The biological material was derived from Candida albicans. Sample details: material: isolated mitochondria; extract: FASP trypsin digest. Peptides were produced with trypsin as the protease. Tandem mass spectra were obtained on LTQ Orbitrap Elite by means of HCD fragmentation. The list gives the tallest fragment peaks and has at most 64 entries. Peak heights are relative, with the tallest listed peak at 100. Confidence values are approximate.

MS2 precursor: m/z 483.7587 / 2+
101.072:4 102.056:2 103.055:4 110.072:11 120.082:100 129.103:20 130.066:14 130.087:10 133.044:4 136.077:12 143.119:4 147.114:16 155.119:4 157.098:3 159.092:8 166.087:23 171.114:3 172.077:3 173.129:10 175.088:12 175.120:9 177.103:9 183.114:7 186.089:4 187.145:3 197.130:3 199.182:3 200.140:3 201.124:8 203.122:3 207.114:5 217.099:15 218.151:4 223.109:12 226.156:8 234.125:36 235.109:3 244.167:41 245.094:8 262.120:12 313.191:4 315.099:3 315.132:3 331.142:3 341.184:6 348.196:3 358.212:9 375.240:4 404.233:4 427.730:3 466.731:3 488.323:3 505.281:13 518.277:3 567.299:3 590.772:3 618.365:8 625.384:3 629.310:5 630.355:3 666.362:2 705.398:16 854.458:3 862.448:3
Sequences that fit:
1. NFSIFNPK	0.99
PTMs: none
Theoretical neutral mass: 965.4971 Da
Error: +6.0 ppm
Share of listed intensity explained: 62%
Protein: Ssh1p (SSH1, A0A1D8PDL0)
Taxon: Candida albicans
Precursor neutral mass: 965.503 Da
Residues the ladder does not order: N1-F2
Identified fragments: 147.11 -> y1, 244.17 -> y2, 358.21 -> y3, 505.28 -> y4, 618.37 -> y5, 705.40 -> y6, 262.12 -> b2, 129.10 -> y1-18, 130.09 -> y1-17, 226.16 -> y2-18, 341.18 -> y3-17, 245.09 -> b2-17, 331.14 -> b3-18, 234.13 -> a2, 173.13 -> internal-SI-28, 183.11 -> internal-SI-18, 201.12 -> internal-SI, 207.11 -> internal-FS-28, 217.10 -> internal-FS-18, 235.11 -> internal-FS, 348.20 -> internal-FSI, 120.08 -> Imm-F